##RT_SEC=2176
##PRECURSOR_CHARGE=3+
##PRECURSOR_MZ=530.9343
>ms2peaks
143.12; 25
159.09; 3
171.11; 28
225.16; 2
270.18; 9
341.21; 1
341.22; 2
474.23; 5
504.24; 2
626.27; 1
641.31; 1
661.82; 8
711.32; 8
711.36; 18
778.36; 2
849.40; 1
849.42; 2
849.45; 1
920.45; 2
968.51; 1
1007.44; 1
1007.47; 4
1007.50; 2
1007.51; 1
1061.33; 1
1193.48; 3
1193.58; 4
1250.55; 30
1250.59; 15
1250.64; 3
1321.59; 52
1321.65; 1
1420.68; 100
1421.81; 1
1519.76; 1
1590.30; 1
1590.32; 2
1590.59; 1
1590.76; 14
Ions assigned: 641.31 y5, 849.40 y7 +AH, 920.45 y8 +A, 1007.47 y9 +S, 504.24 y9^2, 1193.58 y10 +W, 1250.59 y11 +G, 1321.59 y12 +A, 1420.68 y13 +V, 474.23 y13^3, 1519.76 y14 +V, 171.11 b2 +AV, 270.18 b3 +V, 341.22 b4 +A, 143.12 a2, 159.09 immonium W
Proposed sequence: AVVAGWSAAHYTTEK
Est. probability: 0.99
Modifications: none | Theoretical neutral mass: 1589.7838 Da | Precursor error: -1.7 ppm | Explained intensity: 70% | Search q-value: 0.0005 | Order not shown by the fragments: A9-H10, Y11-K15

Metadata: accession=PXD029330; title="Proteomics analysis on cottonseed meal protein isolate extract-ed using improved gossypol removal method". The sample was sourced from Gossypium hirsutum. Alkaline protein extraction and acid precipitation, then 0.34 M phosphoric acid in 95% ethanol gossypol removal. Filter-based trypsin digestion. Nano-LC C18, 75 min gradient, TripleTOF 6600 data-dependent acquisition, top 30 precursors. Sample conditions: material: cottonseed meal protein isolate; treatment: gossypol removal (phosphoric acid in ethanol). Digestion: trypsin. Acquisition instrument: TripleTOF 6600.